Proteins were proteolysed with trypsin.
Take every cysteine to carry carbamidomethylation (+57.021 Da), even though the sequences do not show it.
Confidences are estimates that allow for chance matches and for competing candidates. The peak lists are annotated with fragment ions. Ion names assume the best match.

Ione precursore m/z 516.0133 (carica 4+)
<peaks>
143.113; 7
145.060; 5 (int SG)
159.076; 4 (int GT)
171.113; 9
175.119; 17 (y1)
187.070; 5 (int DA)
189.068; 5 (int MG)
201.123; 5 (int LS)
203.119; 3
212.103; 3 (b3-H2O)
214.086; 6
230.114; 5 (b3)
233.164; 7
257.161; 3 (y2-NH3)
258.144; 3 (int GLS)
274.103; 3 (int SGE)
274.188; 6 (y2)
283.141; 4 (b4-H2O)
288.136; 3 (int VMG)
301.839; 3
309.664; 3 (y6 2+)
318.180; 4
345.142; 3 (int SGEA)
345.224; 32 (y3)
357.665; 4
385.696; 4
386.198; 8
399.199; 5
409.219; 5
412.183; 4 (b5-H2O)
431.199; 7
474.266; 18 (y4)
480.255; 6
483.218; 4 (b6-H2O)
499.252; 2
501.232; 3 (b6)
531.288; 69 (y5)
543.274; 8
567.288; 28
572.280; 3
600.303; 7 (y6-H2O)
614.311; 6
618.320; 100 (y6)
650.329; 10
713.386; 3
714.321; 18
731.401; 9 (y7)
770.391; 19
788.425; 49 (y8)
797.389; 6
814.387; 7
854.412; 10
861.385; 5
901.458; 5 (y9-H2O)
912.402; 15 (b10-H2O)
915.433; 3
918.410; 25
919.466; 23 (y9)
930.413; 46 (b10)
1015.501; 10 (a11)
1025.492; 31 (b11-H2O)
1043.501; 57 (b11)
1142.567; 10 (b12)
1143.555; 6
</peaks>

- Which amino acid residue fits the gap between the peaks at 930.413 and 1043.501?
  The residue mass of leucine or isoleucine (L/I) is 113.084, which matches the gap of 113.088.

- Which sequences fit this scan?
  AGTAEAKDADLVMGLSGEAVR
Probability correct: 99%
Apparently also in the isolation window: LGFM[Oxidation]SAFSR, 2+, precursor 516.25. Ions: 171.113 [b2]; 318.180 [b3]; 409.219 [y3]; 480.255 [y4]; 567.288 [y5]; 714.321 [y6]; 918.410 [y8]